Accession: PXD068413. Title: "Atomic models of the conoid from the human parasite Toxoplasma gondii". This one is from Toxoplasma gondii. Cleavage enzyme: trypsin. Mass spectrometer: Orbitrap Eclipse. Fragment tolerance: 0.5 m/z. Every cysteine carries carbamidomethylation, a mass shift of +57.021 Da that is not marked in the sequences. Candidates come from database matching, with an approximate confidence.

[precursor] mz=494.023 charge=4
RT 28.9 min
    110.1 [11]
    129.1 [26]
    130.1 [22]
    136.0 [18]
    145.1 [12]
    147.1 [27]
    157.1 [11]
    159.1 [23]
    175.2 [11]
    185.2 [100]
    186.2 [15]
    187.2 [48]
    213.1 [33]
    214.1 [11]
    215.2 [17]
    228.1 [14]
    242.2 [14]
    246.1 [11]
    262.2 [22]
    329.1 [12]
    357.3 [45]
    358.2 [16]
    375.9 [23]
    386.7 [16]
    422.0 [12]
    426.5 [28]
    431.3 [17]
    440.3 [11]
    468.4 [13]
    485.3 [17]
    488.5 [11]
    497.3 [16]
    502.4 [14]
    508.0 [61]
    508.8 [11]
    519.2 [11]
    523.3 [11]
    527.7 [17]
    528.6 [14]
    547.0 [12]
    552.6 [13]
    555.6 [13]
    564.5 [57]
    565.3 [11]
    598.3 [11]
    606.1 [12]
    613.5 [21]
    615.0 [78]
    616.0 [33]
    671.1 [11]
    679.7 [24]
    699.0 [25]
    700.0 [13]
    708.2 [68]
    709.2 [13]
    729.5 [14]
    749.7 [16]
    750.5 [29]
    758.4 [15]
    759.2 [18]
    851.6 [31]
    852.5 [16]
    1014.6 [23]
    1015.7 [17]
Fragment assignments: Imm-H 110.1, y1-H2O 129.1, Imm-Y 136.0, y1 147.1, a2 185.2, b2 213.1, y3 or b4 357.3, y7(2+) 426.5, b5-H2O 440.3, y4 485.3, y8(2+) 508.0, y9(2+) 564.5, b7-H2O 598.3, y5 613.5, y10(2+) 615.0, y11(2+) 679.7, y12(2+) 708.2, y6 750.5, y13(2+) 758.4, y7 851.6, y7 iso1 852.5, y8 1014.6, y8 iso1 1015.7
Peptide: LVSGTTGETLYTHKQPLK, probability 0.99
Modifications: none | Explained intensity: 54% | Source protein: acid phosphatase (GAP50, A0A125YT84) | Protein positions: 348-365 | Species: Toxoplasma gondii | Measured neutral mass: 1972.063 Da